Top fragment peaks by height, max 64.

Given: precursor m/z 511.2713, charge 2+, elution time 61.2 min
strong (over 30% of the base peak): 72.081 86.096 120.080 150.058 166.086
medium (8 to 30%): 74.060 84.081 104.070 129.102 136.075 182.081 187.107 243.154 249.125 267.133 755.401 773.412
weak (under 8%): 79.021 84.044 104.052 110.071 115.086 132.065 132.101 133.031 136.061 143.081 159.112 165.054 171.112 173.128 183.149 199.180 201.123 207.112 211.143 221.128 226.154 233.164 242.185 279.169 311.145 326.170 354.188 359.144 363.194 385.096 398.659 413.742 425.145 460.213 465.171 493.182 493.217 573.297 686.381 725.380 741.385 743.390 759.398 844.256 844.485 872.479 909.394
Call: STRDILSVM
Match probability: 99%
Modified residues: none
Precursor mass error: +0.7 ppm
Explained intensity: 41%
Taxon: Homo sapiens
Precursor neutral mass: 1020.528 Da
Interpreted peaks: {"y1": 150.058, "y2": 249.125, "b4": 460.213, "b5": 573.297, "b6": 686.381, "b7": 773.412, "b8": 872.479, "b7-H2O": 755.401, "a8": 844.485, "Imm-V": 72.081, "Imm-T": 74.060, "Imm-L/I": 86.096, "Imm-M": 104.052}

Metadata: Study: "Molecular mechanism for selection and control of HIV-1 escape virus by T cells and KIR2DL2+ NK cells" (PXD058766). The study covers Homo sapiens and Human immunodeficiency virus 1. Experimental condition: strain: CD4.221-C*12:02; material: B lymphoblastoid cells; treatment: HIV-1 NL4-3 infection; genotype: virus wild type; time: 3 days post infection; extract: HLA class I peptides (W6/32 immunoprecipitation); fraction: odd fraction pool. The workflow contained no protease digestion step. Source instrument: Q Exactive HF.